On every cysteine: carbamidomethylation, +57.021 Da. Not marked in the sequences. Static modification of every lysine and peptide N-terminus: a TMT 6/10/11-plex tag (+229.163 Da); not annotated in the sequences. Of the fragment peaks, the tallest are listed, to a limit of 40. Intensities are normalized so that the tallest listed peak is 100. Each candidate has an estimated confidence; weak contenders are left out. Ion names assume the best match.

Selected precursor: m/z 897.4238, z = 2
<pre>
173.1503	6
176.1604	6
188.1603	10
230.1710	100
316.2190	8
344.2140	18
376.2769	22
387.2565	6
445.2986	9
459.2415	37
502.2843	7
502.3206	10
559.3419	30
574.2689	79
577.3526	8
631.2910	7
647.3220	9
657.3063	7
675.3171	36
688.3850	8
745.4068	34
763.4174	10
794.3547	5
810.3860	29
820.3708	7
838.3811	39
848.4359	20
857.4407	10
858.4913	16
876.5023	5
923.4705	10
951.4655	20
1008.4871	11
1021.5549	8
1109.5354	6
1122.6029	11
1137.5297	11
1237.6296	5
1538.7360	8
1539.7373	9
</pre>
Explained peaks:
230.1710: intact tag
316.2190: a1
344.2140: b1
376.2769: y1
445.2986: y2-H3PO4
459.2415: b2
502.3206: y3-H3PO4
559.3419: y4-H3PO4
574.2689: b3
647.3220: a4
675.3171: b4
688.3850: y5-H3PO4
745.4068: y6-H3PO4
810.3860: a5
820.3708: b5-H2O
838.3811: b5
848.4359: parent-H3PO4^2+
858.4913: y7-H3PO4
923.4705: a6
951.4655: b6
1008.4871: b7
1021.5549: y8-H3PO4
1109.5354: a8
1122.6029: y9-H3PO4
1137.5297: b8
1237.6296: y10-H3PO4
Hits: {"NDDTYLGEGGS(ph)K": "99%"}
Modifications: phosphorylation on S11
Molecular formula: C67[13C]8H119N16[15N]2O30P
Precursor mass error: +2.5 ppm
Bond coverage: 9 of 11
Observed mass: 1792.833 Da
Residues whose order the peaks leave open: G9-S11

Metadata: The sample was taken from Mus musculus. Conditions of this sample: strain: C57BL/6J; material: pancreatic islets.